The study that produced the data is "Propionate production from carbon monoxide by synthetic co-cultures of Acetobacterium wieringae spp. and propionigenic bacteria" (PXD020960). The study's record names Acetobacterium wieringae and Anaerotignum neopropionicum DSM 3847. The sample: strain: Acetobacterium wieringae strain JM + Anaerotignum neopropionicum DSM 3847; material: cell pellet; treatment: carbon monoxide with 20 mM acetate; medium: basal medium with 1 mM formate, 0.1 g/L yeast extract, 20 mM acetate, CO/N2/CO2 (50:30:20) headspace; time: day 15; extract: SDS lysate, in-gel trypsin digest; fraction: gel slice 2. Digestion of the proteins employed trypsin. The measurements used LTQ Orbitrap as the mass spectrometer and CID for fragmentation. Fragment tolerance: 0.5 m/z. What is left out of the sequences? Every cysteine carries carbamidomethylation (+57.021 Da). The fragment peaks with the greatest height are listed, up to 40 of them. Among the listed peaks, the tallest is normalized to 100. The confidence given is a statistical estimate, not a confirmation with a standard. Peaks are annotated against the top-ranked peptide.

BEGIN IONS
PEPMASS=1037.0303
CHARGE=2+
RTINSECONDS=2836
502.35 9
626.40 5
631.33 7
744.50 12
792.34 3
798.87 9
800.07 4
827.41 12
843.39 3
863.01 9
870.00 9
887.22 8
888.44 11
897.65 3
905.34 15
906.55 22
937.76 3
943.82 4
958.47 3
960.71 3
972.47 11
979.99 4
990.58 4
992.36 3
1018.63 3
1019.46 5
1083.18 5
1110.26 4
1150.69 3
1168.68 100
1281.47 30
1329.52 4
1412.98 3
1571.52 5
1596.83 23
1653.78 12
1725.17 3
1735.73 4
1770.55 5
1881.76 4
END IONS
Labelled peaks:
1168.68  y10
1281.47  y11
1596.83  y14
906.55  y17 2+
905.34  b9
827.41  y15 2+
1653.78  y15
744.50  y6
888.44  b9-NH3
972.47  y8
798.87  y14 2+
502.35  y4
863.01  y16 2+
887.22  b9-H2O
631.33  y5
1571.52  b15
1329.52  b13
979.99  y18 2+
1881.76  b18-NH3
843.39  y7
1150.69  y10-H2O
792.34  b8
897.65  y17-H2O 2+
Assignment: NFSAGPSMLPVEVLEQAQR
Confidence: confident, 99%
Molecular formula: C90H145N25O29S | Mass error: +4.8 ppm | Bond coverage: 12 of 18 | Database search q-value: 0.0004 | Protein: Phosphoserine aminotransferase (serC, A0A136WHW9) | Position in protein: 7-25 | Specificity: one end was not made by the enzyme | Order not fixed by the main ion series: P6-M8, P10-V11, Q16-R19